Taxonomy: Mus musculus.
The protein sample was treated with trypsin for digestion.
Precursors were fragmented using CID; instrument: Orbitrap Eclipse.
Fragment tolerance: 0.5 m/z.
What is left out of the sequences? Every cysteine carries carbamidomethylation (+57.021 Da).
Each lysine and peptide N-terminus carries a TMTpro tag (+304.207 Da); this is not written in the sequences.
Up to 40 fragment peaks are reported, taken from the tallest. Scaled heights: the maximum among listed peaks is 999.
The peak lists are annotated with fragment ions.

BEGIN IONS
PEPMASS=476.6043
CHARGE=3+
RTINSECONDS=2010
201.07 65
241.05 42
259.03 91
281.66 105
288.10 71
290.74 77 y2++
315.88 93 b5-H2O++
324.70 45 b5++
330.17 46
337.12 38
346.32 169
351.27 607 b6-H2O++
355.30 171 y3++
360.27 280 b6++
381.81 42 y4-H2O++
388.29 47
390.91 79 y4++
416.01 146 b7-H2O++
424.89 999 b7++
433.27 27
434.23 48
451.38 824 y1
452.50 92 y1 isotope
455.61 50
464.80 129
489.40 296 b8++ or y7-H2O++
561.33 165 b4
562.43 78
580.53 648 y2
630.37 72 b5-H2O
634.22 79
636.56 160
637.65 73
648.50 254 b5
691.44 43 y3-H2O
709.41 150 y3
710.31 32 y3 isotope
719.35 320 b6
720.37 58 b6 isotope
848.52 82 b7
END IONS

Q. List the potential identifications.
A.
- GAGASAEEK (0.99)

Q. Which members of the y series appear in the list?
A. y1, y2, y3 and y4.

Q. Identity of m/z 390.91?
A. m/z 390.91 = y4++; the last 4 residues (AEEK), charge 2+.

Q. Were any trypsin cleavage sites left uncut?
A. Zero.

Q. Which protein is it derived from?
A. Guanine nucleotide-binding protein G(t) subunit alpha-1 (Gnat1, P20612), residues 2 to 10.